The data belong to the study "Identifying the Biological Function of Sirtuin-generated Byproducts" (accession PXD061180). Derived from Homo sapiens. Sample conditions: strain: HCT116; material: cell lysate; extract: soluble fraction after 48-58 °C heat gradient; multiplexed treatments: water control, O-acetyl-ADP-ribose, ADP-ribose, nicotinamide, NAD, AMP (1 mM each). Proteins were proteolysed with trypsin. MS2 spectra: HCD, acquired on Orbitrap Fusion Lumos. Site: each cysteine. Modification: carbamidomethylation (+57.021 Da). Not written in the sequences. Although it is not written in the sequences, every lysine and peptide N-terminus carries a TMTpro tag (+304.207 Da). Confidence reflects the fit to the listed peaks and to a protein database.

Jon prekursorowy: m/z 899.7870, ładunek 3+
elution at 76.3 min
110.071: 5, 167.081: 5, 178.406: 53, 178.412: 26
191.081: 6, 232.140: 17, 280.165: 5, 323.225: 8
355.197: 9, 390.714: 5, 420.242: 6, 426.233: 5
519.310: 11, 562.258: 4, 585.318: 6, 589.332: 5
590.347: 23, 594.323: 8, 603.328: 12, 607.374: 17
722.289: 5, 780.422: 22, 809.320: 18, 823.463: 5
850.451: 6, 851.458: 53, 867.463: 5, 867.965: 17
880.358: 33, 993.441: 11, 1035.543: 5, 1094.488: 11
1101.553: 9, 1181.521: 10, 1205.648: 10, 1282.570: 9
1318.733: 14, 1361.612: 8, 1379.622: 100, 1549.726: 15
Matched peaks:
232.140,y2 +GR
562.258,y5 +SQD
722.289,y6 +C
809.320,y7 +S
880.358,y8 +A
993.441,y9 +I
1094.488,y10 +T
1181.521,y11 +S
1282.570,y12 +T
1379.622,y13 +P
1549.726,y15 +GL
420.242,b1 +D
519.310,b2 +V
590.347,b3 +A
780.422,b4 +W(kyn)
851.458,b5 +A
1035.543,b7 +PS
1205.648,b9 +IG
1318.733,b10 +L
1361.612,y13-H2O
823.463,a5
355.197,PSIG internal
First choice: DVAW(kyn)APSIGLPTSTIASCSQDGR [fairly high, 90%]
PTMs: oxidation to kynurenine on W4 | Formula: C108[13C]7H186N30[15N]2O40S | Theoretical neutral mass: 2696.3400 Da | Mass error: -0.3 ppm | Matched intensity: 66% | Bonds covered: 18 of 22 | Source protein: Protein SEC13 homolog (SEC13, P55735) | Position in protein: 217-239 | Taxon: Homo sapiens | Measured neutral mass: 2696.339 Da | Residues the ladder does not order: P6-S7, S19-D21, G22-R23